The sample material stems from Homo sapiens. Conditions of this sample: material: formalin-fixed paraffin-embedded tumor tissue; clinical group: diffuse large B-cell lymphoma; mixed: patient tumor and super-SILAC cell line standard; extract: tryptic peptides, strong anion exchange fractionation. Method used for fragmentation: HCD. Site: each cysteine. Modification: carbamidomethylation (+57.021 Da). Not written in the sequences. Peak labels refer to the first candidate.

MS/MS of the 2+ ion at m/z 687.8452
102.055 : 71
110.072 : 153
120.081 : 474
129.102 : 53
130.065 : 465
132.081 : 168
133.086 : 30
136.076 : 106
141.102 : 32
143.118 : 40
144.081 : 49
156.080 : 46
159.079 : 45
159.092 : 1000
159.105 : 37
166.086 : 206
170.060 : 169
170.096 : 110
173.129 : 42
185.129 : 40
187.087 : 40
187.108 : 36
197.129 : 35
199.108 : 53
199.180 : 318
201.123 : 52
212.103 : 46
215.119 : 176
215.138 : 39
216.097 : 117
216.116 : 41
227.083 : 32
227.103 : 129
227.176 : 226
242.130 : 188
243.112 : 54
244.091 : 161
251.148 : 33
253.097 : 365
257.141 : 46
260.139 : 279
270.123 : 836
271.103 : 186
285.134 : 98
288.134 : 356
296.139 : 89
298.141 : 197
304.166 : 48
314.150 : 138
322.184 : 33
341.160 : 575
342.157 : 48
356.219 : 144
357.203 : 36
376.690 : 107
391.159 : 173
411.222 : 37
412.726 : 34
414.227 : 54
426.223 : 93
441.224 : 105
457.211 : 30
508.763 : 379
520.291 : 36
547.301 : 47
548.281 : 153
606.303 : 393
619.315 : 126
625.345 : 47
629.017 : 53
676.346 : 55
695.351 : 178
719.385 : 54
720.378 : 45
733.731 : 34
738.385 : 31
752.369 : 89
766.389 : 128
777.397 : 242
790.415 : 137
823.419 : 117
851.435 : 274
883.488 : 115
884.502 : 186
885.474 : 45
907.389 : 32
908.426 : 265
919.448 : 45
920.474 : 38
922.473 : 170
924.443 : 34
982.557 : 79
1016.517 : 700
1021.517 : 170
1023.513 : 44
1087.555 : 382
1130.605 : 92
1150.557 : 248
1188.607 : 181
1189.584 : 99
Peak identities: 166.086 y1, 606.303 y5, 719.385 y6, 1016.517 y9, 508.763 y9++, 1087.555 y10, 1188.607 y11, 288.134 b2, 304.166 y3-H2O, 270.123 b2-H2O, 341.160 b3-H2O, 260.139 a2, 185.129 int AI, 199.108 int PE-CO, 227.103 int PE, 251.148 int IH, 257.141 int HF-CO, 285.134 int HF, 298.141 int APE, 322.184 int AIH, 342.157 int HFG, 411.222 int PEAI, 441.224 int HFGV, 548.281 int PEAIH, 695.351 int PEAIHF, 102.055 E immonium, 110.072 H immonium, 120.081 F immonium, 159.092 W immonium
First choice: WTAPEAIHFGVF
P(correct): 98%
Alternative assignments: none found
Molecular formula: C68H91N15O16; Monoisotopic mass: 1373.6768 Da; Backbone bonds with an ion: 6 of 11; Source protein: Tyrosine-protein kinase Blk (BLK, P51451); Measured neutral mass: 1373.676 Da